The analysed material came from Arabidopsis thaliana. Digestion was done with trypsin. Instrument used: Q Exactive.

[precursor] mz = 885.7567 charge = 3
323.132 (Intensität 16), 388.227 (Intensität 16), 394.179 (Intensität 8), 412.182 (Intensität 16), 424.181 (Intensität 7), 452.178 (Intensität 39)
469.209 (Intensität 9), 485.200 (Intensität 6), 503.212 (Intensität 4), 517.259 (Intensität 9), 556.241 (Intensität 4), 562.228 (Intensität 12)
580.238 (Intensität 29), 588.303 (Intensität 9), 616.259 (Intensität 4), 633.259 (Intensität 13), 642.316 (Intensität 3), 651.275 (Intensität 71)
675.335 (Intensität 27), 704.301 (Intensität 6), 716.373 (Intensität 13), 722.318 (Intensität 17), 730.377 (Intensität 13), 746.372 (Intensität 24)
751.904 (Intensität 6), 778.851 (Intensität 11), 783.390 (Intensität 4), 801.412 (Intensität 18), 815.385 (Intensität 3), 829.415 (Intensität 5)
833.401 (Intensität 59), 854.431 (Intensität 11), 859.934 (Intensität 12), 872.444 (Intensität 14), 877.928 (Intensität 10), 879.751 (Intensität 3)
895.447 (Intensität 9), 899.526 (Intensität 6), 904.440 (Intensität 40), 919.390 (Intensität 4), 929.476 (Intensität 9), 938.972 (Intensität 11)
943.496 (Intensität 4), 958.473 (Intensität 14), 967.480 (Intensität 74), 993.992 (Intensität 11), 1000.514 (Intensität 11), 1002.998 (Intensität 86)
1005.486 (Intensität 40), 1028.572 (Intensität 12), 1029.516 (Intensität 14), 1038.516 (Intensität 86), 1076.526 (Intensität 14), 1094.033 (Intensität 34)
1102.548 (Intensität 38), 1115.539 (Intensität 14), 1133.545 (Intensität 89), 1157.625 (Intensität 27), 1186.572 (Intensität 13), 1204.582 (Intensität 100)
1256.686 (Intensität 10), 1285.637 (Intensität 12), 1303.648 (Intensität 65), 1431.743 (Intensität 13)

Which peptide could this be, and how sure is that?
[Gln->pyro-Glu]-QGPGEQAAGSASEAKVAGATASASAESGPK (0.99)

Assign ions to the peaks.
- y5, 517.259
- y6, 588.303
- y7, 675.335
- y8, 746.372
- y9, 833.401
- y10, 904.440
- y11, 1005.486
- y12, 1076.526
- y13, 1133.545
- y14, 1204.582
- y15, 1303.648
- y16, 1431.743
- y16++, 716.373
- y17++, 751.904
- y19++, 859.934
- y20++, 895.447
- y21++, 938.972
- y22++, 967.480
- y23++, 1002.998
- y24++, 1038.516
- y25++, 1102.548
- b4, 323.132
- b5, 452.178
- b6, 580.238
- b7, 651.275
- b8, 722.318
- y9-H2O, 815.385
- y13-H2O, 1115.539
- y14-H2O, 1186.572
- y15-H2O, 1285.637
- y22-H2O++, 958.473
- y23-H2O++, 993.992
- y24-H2O++, 1029.516
- y25-NH3++, 1094.033
- b6-H2O, 562.228
- b7-H2O, 633.259
- b8-H2O, 704.301
- b11-H2O, 919.390
- a5, 424.181
- parent-H2O+++, 879.751
- PGEQ internal, 412.182

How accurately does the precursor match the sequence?
A theoretical m/z of 885.7546 puts the error at +2.4 ppm.

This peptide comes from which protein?
Uncharacterized protein At2g27730, mitochondrial (At2g27730, Q9ZUX4), residues 46 to 75; the same sequence is also encoded elsewhere (other genes: 2).